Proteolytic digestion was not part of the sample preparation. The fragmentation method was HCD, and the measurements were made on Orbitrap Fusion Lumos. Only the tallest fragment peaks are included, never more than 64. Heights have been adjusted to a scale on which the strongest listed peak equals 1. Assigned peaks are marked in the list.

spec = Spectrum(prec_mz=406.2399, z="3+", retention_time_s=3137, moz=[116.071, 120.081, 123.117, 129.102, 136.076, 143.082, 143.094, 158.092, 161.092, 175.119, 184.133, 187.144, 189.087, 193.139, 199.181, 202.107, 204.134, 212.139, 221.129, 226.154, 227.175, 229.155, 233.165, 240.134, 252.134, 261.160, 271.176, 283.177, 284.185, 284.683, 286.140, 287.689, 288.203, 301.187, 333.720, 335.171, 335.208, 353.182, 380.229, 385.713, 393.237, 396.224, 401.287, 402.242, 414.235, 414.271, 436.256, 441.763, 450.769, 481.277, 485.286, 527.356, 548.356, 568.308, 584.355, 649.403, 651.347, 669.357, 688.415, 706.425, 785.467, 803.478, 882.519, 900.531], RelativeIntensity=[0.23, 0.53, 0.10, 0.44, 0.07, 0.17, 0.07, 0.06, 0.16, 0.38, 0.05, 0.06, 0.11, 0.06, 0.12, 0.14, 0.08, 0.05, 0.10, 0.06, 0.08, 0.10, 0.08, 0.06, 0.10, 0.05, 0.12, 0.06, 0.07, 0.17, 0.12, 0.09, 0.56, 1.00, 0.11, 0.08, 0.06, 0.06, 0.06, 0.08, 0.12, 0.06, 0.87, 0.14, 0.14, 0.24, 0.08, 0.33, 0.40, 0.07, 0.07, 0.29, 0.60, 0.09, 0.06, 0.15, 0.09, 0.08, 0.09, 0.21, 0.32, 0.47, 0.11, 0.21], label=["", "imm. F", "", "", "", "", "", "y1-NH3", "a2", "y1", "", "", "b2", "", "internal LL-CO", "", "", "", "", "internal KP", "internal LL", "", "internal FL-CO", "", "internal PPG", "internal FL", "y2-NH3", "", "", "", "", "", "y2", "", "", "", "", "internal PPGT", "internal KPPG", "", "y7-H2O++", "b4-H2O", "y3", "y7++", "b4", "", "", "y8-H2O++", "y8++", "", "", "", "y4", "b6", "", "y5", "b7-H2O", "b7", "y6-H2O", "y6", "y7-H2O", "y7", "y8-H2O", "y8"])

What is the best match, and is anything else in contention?
STKPPGTFLLR (confident, 99%)

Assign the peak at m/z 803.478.
The ion y7 accounts for m/z 803.478: the last 7 residues (PGTFLLR), charge 1+.

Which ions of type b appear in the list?
b2, b4, b6 and b7.

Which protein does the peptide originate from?
Signal transducer and activator of transcription 3 (STAT3, P40763), residues 599 to 609.

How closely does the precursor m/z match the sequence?
Calculation gives m/z 406.2398, hence an error of +0.3 ppm.